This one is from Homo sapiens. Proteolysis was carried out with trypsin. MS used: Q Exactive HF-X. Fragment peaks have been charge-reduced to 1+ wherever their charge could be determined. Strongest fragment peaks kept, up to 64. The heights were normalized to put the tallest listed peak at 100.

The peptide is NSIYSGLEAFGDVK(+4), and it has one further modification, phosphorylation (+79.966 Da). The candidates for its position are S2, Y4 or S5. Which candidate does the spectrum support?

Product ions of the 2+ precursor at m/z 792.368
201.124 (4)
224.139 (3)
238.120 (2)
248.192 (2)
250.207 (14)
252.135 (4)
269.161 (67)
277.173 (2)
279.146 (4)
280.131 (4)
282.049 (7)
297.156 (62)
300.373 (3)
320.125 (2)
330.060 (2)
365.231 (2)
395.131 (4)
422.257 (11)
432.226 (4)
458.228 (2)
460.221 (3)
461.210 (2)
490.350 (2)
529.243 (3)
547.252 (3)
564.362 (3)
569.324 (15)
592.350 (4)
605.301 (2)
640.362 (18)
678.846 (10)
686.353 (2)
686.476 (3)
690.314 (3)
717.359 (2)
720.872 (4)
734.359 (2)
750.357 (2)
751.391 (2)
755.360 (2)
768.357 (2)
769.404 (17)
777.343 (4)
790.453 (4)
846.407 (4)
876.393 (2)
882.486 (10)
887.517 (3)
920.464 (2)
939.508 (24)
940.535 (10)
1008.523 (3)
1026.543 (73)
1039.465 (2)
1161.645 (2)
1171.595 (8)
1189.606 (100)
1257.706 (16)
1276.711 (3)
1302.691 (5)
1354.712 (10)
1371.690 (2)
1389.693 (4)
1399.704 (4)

Judged by b2 at 282.049, y11 at 1189.606 and y12 at 1302.691, the fit is to S2 and not to Y4. Looking at b2 at 282.049, y10 at 1026.543 and y11 at 1189.606, the match is with S2, not with S5. The modification is assigned to S2: NS(ph)IYSGLEAFGDVK(+4).

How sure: high, 99%
Fragment ions: 250.207 y2 +VK(+4), 365.231 y3 +D, 422.257 y4 +G, 569.324 y5 +F, 640.362 y6 +A, 769.404 y7 +E, 882.486 y8 +L, 939.508 y9 +G, 1026.543 y10 +S, 1189.606 y11 +Y, 1302.691 y12 +I, 282.049 b2 +NS(ph), 395.131 b3 +I, 751.391 y7-18, 1171.595 y11-18, 686.353 y13-98^2, 297.156 b3-98, 460.221 b4-98, 547.252 b5-98, 717.359 b7-98, 846.407 b8-98, 320.125 internal FGD